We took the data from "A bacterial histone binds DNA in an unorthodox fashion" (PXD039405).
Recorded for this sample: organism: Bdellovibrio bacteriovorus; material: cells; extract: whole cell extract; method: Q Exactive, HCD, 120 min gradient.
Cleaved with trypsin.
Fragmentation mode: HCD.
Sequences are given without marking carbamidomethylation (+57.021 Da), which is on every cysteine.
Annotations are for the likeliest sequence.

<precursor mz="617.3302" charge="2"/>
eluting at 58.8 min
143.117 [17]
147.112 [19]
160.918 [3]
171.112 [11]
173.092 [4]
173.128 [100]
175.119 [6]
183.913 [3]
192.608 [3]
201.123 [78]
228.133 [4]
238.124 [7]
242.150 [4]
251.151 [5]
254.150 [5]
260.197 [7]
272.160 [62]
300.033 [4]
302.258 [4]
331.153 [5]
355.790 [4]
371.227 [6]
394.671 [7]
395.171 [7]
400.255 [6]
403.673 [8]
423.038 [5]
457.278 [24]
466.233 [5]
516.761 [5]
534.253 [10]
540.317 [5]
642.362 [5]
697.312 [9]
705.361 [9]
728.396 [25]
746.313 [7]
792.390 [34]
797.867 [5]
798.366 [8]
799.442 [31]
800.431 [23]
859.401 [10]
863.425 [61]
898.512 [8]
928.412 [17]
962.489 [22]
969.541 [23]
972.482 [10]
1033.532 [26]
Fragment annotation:
- y1 +K, 147.112
- y4 +PGV, 400.255
- y5 +G, 457.278
- y7 +TM[+15.9949], 705.361
- y8 +S, 792.390
- y9 +A, 863.425
- y10 +V, 962.489
- y11 +A, 1033.532
- b2 +SI, 201.123
- b3 +A, 272.160
- b4 +V, 371.227
- y8-CH4SO, 728.396
- b3-H2O, 254.150
- a2, 173.128
- int. AV-CO, 143.117
- int. AV, 171.112
- int. AVA, 242.150
Candidate peptides:
1. SIAVASTM[+15.9949]GPGVK - confident, 99%
Molecular formula: C52H92N14O18S; Calculated mass: 1232.6435 Da; Mass error: +1.9 ppm; Explained intensity: 65%; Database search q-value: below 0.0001; From protein: Large ribosomal subunit protein uL1 (rplA, Q6MJ04); Residues: 209-221; Precursor neutral mass: 1232.646 Da